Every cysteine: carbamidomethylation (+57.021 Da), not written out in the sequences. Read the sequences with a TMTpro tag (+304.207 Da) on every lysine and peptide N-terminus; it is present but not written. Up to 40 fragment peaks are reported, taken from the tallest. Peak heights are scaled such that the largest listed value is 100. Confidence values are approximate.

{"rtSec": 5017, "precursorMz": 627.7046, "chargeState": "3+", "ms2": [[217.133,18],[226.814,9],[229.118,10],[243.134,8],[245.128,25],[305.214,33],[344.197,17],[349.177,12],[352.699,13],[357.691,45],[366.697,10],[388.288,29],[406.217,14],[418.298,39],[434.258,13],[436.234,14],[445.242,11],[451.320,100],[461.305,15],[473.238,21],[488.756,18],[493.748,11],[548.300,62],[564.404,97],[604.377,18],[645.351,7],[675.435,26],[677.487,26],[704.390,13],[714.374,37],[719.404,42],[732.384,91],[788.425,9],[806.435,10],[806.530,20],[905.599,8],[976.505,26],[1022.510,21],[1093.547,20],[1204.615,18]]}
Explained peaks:
451.32  y1
564.40  y2
677.49  y3
806.53  y4
905.60  y5
434.26  b1
548.30  b2
645.35  b3
732.38  b4
976.51  b6
1204.62  b8
714.37  b4-H2O
704.39  a4
217.13  internal PF-CO
229.12  internal VE
243.13  internal EI
245.13  internal PF
344.20  internal PFV
473.24  internal PFVE
305.21  whole tag
Peptide call: ENPSPFVEILK
Conf.: almost certain
Mods: only the fixed ones | Molecular formula: C75[13C]14H143N15[15N]4O24 | Calculated mass: 1880.0904 Da | Precursor error: +0.8 ppm | Intensity explained: 63% | Bonds covered: 9 of 10 | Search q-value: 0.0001 | Precursor neutral mass: 1880.092 Da

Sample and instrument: Proteolytic enzyme: trypsin. Acquisition was done on Orbitrap Fusion Lumos.